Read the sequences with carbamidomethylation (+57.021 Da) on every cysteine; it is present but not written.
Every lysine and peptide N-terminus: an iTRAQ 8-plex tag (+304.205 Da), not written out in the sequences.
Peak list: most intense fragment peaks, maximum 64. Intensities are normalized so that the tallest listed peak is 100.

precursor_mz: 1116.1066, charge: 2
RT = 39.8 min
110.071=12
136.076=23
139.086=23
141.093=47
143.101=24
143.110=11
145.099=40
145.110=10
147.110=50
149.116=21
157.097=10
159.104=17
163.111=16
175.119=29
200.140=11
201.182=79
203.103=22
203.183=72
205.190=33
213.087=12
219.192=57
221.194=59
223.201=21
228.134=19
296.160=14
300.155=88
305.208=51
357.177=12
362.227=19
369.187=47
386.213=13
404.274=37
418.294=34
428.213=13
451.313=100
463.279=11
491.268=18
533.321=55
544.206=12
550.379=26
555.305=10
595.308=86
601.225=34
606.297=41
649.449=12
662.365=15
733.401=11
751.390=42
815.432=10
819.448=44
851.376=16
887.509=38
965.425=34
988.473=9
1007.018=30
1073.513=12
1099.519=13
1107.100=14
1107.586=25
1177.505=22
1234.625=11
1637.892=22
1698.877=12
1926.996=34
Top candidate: LDEAGGATAAQIEINK, carrying a sodium ion in place of a proton (+21.982 Da) at an undetermined site (weak, 40%)
Measured neutral mass: 2230.199 Da
Marked peaks:
418.294 → b(1)
451.313 → y(1)
533.321 → b(2)
662.365 → b(3)
733.401 → b(4)
1107.100 → p-H2O++
1107.586 → p-NH3++
1698.877 → y(14)

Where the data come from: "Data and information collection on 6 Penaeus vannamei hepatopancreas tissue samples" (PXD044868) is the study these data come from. The origin of the sample is Penaeus vannamei. The protease here was trypsin. Spectra from Q Exactive HF.